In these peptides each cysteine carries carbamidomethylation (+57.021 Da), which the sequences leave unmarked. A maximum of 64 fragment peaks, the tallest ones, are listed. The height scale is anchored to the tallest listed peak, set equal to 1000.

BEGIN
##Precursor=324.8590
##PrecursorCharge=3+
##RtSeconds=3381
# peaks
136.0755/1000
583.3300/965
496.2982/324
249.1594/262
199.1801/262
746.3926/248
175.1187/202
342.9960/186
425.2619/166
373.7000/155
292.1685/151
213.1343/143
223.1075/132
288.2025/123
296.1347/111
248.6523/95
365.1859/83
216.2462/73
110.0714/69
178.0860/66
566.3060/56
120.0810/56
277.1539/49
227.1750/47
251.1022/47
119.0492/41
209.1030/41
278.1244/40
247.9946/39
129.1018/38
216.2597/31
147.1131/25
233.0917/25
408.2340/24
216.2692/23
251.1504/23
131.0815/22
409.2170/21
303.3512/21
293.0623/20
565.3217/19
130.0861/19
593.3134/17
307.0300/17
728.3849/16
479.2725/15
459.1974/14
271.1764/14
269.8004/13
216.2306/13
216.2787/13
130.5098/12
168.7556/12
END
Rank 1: LLYSAHIR
Confidence in the match: very high, 99%
Molecular formula: C45H73N13O11 | Monoisotopic mass: 971.5553 Da | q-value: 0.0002 | Protein match: Threonine--tRNA ligase (thrS, B9L5U7) | Residues whose order the peaks leave open: none
Annotated peaks: 136.0755: immonium Y, 583.3300: y5, 496.2982: y4, 249.1594: internal LY-CO, 199.1801: a2, 746.3926: y6, 175.1187: y1, 425.2619: y3, 373.7000: y6^2, 292.1685: y5^2, 213.1343: y3^2, 223.1075: internal YS-CO, 288.2025: y2, 296.1347: internal SAH, 248.6523: y4^2, 365.1859: y6-NH3^2, 110.0714: immonium H, 566.3060: y5-NH3, 277.1539: internal LY, 227.1750: b2, 251.1022: internal YS, 209.1030: internal AH, 278.1244: internal SAH-H2O, 233.0917: internal YS-H2O, 408.2340: y3-NH3, 251.1504: internal HI, 409.2170: internal SAHI, 565.3217: y5-H2O, 728.3849: y6-H2O, 479.2725: y4-NH3, 459.1974: internal YSAH, 271.1764: y2-NH3

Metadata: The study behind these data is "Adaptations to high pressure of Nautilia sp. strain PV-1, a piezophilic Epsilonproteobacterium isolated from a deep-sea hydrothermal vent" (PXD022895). The sample analysed here came from Nautilia sp. PV-1. The sample: strain: PV-1; material: cells; genome: NZ_CP026530. Proteolysis: trypsin. Measured on Q Exactive HF.